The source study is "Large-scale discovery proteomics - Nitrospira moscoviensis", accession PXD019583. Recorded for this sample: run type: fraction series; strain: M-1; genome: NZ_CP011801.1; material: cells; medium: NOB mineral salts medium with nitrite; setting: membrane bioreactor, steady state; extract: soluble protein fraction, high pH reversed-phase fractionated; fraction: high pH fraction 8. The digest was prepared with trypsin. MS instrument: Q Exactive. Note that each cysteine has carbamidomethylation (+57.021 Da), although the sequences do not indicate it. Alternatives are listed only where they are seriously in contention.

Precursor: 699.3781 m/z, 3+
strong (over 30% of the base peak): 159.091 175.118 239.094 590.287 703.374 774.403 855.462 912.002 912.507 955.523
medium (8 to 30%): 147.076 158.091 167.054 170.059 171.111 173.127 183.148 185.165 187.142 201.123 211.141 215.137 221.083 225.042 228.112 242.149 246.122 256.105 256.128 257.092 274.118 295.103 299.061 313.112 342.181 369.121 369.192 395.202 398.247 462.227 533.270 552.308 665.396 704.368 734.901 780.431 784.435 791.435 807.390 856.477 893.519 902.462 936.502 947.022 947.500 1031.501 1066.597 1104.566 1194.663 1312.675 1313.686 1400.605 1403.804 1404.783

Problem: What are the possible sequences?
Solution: WSIQLRPALEQALGATGER
ID confidence: secure
Also possible: nothing close

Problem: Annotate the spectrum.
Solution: y1 = 175.12, y4 = 462.23, y5 = 533.27, y6 = 590.29, y7 = 703.37, y8 = 774.40, y9 = 902.46, y10 = 1031.50, y13 = 1312.68, y14^2 = 734.90, y15^2 = 791.44, y16^2 = 855.46, y17^2 = 912.00, y18^2 = 955.52, b2 = 274.12, b6 = 784.44, b10 = 1194.66, y1-NH3 = 158.09, y18-NH3^2 = 947.02, b2-H2O = 256.11, b3-H2O = 369.19, a2 = 246.12, int LG = 171.11, int SI-CO = 173.13, int SI = 201.12, int IQ = 242.15, int QLR = 398.25, immonium W = 159.09, y17^2 iso1 = 912.51, y13 iso1 = 1313.69